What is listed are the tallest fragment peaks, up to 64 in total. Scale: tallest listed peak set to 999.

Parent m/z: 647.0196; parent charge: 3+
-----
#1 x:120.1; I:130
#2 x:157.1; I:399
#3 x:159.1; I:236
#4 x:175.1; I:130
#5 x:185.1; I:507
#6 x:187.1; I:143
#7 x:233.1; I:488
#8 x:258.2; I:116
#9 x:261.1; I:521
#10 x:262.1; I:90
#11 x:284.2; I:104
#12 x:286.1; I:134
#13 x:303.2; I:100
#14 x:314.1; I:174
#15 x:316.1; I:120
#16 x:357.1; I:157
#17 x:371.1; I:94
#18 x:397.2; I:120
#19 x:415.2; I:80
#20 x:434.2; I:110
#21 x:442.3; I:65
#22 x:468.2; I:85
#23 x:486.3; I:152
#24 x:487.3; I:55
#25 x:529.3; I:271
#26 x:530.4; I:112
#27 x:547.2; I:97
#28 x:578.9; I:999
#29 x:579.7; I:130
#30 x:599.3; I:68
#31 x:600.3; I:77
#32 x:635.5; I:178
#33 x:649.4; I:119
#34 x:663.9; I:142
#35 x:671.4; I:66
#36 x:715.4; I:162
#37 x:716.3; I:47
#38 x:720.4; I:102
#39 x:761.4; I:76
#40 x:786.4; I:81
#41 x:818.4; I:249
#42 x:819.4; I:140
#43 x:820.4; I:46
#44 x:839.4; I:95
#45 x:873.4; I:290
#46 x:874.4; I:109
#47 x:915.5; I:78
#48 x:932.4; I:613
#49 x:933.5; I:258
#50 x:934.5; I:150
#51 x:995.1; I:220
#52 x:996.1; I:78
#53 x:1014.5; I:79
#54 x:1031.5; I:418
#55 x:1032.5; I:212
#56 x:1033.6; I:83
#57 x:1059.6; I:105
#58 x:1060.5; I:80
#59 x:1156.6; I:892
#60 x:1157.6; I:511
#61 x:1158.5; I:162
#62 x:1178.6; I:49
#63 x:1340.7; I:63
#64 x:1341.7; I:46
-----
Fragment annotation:
175.1,y1
303.2,y2
529.3,y4
715.4,y5
786.4,y6
873.4,y7
1059.6,y9
1156.6,y10
578.9,y10(2+)
635.5,y11(2+)
1340.7,y12
671.4,y12(2+)
720.4,y13(2+)
185.1,b2
314.1,b3
599.3,b5
415.2,y3-17
157.1,a2 or y1-18
286.1,a3 or y2-17
159.1,immonium W
716.3,y5 isotope
874.4,y7 isotope
1060.5,y9 isotope
1157.6,y10 isotope
1341.7,y12 isotope
ID: LAEWVAIPSVSAWPEKR, probability 99%
Molecular formula: C91H139N23O24
Monoisotopic mass: 1938.0363 Da
Mass error: +0.3 ppm
Bond coverage: 13 of 16
Stretches of unproven order: L1-A2, S9-V10, P14-E15

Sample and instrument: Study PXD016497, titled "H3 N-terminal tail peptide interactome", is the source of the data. Origin (species): Xenopus laevis. The peptides come from proteins digested with trypsin. MS2 spectra: HCD, acquired on Orbitrap Fusion. Expect fragment mass errors of up to 0.5 m/z.